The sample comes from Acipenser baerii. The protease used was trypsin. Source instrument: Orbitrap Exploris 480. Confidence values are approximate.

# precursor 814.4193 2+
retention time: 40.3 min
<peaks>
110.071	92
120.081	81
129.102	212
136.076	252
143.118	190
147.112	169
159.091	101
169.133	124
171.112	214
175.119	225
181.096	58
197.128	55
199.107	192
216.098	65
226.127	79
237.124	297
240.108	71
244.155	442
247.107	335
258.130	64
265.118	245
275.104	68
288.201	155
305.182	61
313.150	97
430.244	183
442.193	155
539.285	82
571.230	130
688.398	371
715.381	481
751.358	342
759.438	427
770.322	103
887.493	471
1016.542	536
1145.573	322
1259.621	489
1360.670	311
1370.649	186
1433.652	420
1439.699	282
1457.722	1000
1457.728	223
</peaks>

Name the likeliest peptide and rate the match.
GIPTNEEQATGLELR
Conf.: 99%

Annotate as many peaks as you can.
- 175.12: y1
- 288.20: y2
- 688.40: y6
- 759.44: y7
- 887.49: y8
- 1016.54: y9
- 1145.57: y10
- 1259.62: y11
- 1360.67: y12
- 1457.72: y13
- 171.11: b2
- 1439.70: y13-H2O
- 143.12: a2
- 181.10: int PT-H2O
- 199.11: int PT
- 216.10: int TN
- 313.15: int PTN
- 442.19: int PTNE